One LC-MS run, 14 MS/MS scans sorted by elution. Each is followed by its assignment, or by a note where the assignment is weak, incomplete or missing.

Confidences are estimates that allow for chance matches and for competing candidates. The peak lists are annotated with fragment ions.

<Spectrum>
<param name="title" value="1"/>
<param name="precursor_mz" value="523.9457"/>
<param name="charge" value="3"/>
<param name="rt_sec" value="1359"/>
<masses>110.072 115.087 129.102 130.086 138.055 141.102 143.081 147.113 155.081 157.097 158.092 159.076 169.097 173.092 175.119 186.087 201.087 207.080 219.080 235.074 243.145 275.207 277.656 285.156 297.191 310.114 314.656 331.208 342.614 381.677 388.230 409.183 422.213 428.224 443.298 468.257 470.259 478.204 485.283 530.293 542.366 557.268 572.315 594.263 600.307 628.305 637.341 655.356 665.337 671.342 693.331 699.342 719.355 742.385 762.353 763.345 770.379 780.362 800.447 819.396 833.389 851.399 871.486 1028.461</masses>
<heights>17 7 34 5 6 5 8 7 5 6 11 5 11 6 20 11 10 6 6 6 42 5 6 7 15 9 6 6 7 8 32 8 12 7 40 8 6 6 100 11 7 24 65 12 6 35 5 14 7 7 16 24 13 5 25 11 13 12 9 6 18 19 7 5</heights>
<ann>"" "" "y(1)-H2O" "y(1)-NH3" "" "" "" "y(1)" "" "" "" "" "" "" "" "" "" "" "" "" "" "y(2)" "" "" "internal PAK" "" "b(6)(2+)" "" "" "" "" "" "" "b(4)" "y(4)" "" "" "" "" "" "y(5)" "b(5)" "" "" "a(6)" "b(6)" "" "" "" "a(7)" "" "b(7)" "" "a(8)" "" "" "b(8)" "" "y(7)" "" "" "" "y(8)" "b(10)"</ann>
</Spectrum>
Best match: RAAEEAAAEEVPAKK
ID confidence: confident, 99%
Not ruled out: none close
Share of listed intensity explained: 29%; Bonds covered: 9 of 14; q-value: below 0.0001

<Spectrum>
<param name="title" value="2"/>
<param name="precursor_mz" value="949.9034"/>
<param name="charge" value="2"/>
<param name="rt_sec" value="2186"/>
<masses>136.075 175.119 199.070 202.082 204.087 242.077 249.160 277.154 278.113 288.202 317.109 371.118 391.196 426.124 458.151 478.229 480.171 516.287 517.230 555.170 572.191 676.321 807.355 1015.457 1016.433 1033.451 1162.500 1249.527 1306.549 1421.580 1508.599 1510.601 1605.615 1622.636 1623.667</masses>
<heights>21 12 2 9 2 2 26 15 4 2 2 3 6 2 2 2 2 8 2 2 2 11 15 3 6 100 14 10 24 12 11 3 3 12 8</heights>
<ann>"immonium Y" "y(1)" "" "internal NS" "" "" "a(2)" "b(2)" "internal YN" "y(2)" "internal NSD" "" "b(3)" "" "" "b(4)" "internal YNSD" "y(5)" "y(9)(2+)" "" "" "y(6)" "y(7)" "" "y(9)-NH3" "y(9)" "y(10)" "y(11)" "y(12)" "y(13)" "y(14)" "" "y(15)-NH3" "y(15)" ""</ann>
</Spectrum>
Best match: IYNSDGSEPEMC[+57.0215]GNGIR
ID confidence: confident, 99%
Not ruled out: none close
Share of listed intensity explained: 92%; Bonds covered: 12 of 16; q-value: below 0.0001

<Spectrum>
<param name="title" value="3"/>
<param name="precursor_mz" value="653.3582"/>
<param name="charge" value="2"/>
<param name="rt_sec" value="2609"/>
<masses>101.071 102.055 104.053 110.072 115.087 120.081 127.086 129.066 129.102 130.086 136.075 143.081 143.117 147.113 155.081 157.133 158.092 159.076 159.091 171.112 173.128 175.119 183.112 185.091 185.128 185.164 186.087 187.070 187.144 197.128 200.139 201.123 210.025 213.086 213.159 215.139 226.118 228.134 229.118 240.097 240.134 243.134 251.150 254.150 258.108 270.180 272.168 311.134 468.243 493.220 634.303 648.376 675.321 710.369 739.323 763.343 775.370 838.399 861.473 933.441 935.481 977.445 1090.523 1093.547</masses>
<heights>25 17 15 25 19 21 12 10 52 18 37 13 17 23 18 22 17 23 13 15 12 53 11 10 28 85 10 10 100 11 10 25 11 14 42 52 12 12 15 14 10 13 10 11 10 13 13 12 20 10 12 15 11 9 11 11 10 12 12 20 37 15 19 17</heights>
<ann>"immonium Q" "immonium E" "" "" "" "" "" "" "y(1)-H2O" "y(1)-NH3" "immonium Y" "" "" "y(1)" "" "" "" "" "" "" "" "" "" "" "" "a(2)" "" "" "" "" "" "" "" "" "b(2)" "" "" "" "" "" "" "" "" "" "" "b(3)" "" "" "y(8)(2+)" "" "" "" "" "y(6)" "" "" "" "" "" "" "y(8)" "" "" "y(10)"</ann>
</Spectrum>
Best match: VLGTPQYTGLEK
ID confidence: probable, 90%
Not ruled out: none close
Share of listed intensity explained: 31%; Bonds covered: 5 of 11; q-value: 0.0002

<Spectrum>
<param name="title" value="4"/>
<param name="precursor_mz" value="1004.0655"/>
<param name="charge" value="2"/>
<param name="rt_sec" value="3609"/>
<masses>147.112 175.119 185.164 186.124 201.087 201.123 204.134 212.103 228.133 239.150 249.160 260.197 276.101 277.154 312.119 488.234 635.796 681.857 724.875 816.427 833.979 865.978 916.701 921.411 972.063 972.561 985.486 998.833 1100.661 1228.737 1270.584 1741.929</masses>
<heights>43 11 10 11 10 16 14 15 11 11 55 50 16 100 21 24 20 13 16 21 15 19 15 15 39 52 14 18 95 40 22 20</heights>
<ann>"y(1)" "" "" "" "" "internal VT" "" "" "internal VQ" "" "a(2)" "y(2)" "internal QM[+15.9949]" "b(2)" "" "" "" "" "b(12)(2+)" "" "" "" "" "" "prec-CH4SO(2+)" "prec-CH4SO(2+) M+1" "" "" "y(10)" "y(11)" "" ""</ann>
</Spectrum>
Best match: YLVQM[+15.9949]QKPLTTEVTVLK
ID confidence: probable, 90%
Not ruled out: none close
Share of listed intensity explained: 63%; Bonds covered: 6 of 16; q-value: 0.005

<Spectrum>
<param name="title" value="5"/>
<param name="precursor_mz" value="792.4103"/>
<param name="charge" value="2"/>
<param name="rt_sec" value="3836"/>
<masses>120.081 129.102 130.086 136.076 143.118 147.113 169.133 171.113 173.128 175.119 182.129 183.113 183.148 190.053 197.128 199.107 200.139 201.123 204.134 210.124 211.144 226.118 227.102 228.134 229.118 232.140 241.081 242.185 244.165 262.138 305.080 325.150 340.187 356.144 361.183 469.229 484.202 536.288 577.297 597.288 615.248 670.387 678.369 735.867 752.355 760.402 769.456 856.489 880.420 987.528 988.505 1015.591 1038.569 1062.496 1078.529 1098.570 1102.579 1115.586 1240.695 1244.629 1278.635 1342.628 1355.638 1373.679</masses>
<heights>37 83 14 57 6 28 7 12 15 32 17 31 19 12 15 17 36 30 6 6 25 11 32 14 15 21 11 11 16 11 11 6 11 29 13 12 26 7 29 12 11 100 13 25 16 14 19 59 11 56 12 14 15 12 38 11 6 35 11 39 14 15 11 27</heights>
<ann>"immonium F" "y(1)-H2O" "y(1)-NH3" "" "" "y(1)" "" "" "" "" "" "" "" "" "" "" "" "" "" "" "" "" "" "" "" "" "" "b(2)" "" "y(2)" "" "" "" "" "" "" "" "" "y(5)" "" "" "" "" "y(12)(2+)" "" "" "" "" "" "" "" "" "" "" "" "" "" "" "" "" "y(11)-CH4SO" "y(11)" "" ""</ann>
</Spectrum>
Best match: IKFEQTM[+15.9949]LPAFDK
ID confidence: probable, 90%
Not ruled out: none close
Share of listed intensity explained: 19%; Bonds covered: 5 of 12; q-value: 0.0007

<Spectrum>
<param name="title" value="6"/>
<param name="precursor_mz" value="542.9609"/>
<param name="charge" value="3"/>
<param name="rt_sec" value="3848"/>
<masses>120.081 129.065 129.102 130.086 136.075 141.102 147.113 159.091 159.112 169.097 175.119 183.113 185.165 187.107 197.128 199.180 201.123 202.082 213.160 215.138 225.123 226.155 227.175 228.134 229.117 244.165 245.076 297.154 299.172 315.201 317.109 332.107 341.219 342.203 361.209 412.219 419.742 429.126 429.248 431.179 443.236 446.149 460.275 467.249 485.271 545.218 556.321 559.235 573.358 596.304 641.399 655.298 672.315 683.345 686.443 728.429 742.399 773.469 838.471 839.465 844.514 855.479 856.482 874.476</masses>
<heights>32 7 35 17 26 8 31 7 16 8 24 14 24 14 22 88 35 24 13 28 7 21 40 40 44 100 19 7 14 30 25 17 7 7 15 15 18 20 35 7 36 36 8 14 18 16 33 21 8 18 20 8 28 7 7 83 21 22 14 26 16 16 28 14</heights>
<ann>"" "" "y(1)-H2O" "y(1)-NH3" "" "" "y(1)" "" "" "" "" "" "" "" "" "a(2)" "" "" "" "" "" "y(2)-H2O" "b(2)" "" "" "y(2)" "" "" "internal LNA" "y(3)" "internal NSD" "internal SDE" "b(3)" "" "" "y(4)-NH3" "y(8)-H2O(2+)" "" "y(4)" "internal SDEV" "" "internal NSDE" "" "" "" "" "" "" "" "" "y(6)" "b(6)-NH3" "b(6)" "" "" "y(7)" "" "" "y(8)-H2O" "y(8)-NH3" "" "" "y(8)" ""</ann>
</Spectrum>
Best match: IINSDEVQSVLNAPK
ID confidence: confident, 99%
Not ruled out: none close
Share of listed intensity explained: 50%; Bonds covered: 10 of 14; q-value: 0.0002

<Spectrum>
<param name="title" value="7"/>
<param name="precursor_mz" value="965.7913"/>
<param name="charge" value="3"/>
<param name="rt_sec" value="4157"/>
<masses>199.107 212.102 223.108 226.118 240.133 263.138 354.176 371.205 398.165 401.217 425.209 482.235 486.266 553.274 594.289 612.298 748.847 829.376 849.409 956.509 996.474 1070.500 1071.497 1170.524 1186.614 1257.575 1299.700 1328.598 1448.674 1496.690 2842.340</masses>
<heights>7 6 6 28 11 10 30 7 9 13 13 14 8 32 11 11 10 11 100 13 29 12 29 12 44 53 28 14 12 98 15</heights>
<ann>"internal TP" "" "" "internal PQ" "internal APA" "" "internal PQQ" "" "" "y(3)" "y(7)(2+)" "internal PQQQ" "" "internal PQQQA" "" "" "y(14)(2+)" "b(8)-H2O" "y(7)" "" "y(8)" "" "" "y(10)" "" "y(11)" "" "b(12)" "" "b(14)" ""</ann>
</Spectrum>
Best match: GQQSIFDAPQQQAPAASSSFPSYTPER
ID confidence: probable, 90%
Not ruled out: none close
Share of listed intensity explained: 68%; Bonds covered: 8 of 26; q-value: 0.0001

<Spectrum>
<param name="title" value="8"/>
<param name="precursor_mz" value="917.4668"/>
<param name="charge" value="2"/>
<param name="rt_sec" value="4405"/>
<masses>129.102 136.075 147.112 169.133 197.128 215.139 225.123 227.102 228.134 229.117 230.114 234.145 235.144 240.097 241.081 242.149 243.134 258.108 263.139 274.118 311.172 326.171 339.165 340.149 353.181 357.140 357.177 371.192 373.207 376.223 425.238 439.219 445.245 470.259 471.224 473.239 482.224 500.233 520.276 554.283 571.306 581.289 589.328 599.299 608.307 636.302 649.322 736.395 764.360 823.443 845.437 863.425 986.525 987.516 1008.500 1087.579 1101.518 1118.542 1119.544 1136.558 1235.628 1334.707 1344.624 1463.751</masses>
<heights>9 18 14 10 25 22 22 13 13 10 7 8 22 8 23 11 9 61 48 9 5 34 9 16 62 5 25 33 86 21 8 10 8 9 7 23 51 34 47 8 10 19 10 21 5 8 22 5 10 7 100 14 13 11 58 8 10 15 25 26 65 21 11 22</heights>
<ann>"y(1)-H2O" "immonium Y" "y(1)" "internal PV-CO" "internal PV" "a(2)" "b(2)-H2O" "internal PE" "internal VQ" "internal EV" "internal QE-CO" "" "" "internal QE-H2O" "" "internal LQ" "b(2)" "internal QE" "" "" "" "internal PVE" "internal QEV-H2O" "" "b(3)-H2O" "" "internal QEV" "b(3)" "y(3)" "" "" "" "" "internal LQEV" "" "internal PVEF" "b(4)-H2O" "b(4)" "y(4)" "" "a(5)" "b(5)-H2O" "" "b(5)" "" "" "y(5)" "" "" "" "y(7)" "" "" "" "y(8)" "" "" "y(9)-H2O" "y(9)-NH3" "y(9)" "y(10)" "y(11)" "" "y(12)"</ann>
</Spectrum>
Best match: ELQEVVQYPVEFPEK
ID confidence: confident, 99%
Not ruled out: none close
Share of listed intensity explained: 78%; Bonds covered: 11 of 14; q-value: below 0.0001

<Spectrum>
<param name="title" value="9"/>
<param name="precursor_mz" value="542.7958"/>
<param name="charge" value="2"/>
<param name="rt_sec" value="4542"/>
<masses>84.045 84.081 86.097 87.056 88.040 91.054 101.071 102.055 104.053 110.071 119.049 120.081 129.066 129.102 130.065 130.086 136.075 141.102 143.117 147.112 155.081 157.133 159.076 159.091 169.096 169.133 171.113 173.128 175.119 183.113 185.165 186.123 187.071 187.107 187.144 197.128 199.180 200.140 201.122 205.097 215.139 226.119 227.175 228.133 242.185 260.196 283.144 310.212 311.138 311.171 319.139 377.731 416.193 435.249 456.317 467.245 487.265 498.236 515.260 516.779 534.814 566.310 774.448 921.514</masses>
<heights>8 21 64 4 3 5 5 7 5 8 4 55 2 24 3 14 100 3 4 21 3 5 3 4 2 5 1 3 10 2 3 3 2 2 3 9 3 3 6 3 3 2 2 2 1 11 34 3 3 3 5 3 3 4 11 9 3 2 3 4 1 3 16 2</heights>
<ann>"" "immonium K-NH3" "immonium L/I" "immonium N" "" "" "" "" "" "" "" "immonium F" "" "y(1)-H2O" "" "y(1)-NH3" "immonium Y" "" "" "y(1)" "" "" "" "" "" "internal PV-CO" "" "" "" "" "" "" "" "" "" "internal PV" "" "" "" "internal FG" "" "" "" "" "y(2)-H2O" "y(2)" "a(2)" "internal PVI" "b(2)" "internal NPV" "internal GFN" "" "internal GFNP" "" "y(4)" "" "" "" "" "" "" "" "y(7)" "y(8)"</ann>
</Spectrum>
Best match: YFGFNPVIK
ID confidence: confident, 99%
Not ruled out: none close
Share of listed intensity explained: 73%; Bonds covered: 5 of 8; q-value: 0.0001

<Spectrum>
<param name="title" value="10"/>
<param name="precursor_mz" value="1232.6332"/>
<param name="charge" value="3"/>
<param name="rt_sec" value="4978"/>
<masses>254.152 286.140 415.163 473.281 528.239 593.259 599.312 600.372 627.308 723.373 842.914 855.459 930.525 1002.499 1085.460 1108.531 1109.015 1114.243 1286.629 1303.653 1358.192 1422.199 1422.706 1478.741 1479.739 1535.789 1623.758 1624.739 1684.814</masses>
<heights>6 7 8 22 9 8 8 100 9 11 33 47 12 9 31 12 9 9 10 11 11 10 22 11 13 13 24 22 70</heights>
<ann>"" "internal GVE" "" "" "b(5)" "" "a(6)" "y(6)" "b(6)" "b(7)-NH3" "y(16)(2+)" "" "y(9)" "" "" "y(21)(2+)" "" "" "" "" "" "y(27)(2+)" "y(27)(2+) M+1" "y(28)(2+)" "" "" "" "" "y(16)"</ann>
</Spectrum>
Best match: LQDNGVLLEGSLLKPSM[+15.9949]TVPGVEC[+57.0215]PDKSDPATIAK
ID confidence: possible, 60%
Not ruled out: none close

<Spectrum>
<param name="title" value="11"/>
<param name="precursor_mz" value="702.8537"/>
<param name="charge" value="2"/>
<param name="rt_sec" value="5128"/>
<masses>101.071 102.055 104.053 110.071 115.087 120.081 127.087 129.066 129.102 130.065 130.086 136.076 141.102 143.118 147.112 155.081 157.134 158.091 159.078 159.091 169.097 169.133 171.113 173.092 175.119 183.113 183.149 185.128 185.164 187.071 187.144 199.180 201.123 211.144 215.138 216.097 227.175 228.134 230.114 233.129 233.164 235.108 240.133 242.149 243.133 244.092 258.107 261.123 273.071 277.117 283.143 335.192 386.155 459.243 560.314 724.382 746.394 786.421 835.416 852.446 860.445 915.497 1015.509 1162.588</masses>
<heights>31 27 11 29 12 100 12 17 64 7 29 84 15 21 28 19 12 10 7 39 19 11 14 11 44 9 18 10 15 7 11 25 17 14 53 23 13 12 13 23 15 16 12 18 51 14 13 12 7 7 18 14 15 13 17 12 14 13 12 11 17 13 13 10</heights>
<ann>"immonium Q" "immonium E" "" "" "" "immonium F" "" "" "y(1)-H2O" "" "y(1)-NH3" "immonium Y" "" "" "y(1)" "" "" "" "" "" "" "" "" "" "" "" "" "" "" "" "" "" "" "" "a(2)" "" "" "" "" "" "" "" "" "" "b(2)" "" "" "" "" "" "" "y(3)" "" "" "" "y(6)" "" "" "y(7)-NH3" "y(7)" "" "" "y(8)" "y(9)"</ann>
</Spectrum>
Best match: IEFYQEFLTSK
ID confidence: confident, 99%
Not ruled out: none close
Share of listed intensity explained: 42%; Bonds covered: 6 of 10; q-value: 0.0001

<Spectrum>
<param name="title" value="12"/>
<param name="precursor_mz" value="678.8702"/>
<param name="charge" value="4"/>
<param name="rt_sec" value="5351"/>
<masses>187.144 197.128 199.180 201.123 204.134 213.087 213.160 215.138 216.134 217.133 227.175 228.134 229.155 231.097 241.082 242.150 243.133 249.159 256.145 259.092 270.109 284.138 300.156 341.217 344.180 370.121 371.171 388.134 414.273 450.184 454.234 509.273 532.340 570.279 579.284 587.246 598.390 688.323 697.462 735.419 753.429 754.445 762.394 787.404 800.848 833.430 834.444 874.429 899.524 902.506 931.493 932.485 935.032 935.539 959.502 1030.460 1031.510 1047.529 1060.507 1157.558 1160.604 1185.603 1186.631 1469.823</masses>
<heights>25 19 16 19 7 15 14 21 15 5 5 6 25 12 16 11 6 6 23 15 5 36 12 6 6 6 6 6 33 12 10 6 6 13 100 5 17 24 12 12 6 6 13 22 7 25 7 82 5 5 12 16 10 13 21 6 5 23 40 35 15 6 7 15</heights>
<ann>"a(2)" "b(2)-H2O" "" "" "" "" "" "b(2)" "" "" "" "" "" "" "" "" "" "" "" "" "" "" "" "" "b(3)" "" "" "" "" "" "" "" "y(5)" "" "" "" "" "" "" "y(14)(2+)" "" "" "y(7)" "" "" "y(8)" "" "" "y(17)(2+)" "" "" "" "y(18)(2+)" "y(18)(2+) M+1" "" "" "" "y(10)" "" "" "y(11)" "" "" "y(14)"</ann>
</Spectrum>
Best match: LTEEEELALSKPVLIDVADDKGVTK
ID confidence: probable, 90%
Not ruled out: none close
Share of listed intensity explained: 20%; Bonds covered: 10 of 24; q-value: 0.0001

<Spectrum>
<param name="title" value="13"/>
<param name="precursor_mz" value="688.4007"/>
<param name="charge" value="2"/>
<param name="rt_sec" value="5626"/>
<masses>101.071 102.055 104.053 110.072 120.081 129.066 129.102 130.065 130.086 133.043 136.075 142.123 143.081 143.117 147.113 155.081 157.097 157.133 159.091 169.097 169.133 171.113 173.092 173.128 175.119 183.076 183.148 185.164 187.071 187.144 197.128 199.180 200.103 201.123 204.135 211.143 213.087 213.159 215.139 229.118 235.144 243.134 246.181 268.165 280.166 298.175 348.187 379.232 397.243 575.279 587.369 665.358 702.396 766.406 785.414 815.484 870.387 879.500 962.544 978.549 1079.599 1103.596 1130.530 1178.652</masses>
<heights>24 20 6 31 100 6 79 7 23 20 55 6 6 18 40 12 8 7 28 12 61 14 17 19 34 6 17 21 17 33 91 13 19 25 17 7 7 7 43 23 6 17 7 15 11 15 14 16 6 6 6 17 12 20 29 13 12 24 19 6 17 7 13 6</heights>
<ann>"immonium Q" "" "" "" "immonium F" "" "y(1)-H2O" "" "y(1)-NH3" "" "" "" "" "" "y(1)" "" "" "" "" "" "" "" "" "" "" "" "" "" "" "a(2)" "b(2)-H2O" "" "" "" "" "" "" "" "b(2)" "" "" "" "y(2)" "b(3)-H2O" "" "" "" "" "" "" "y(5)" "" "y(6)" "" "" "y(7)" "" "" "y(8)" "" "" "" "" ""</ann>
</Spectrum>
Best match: LTAQFLDLDIVK
ID confidence: probable, 90%
Not ruled out: none close
Share of listed intensity explained: 38%; Bonds covered: 7 of 11; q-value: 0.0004

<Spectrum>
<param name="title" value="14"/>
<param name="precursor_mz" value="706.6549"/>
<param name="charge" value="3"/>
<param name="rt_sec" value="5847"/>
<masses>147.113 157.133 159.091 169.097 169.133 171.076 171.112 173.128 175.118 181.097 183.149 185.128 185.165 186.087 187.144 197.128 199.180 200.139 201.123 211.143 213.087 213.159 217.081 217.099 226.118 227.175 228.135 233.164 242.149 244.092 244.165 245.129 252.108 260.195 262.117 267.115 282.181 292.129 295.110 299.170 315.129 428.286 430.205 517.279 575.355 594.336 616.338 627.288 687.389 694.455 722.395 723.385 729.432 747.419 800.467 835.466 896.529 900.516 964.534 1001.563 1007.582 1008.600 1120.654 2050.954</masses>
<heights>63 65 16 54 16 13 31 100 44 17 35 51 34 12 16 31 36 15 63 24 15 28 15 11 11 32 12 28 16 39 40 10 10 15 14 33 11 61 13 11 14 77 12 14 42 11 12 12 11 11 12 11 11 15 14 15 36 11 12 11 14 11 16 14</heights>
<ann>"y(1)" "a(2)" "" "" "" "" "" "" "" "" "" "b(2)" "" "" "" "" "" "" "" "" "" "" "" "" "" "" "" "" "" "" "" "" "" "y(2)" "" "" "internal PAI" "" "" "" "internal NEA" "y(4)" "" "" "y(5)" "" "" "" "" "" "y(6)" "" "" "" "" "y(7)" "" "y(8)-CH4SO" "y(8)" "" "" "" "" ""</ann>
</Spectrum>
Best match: ALFNEAM[+15.9949]DDMELM[+15.9949]FPAIK
ID confidence: possible, 45%
Not ruled out: ALFNEAMDDM[+15.9949]ELM[+15.9949]FPAIK [possible, 45%]
The peaks do not settle the modification site.

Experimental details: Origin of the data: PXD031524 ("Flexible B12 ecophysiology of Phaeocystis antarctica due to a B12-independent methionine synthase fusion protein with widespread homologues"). organism=Phaeocystis antarctica. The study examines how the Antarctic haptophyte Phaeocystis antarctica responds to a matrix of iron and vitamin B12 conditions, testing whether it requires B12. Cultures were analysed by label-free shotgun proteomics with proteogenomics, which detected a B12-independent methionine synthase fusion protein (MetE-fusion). Tryptic digests of culture proteins; trap and C18 reverse-phase nano-LC (140 min gradient) on a Q Exactive Orbitrap, data-dependent top-10 MS2, label-free. enzyme=trypsin. Note that the instrument was Q Exactive.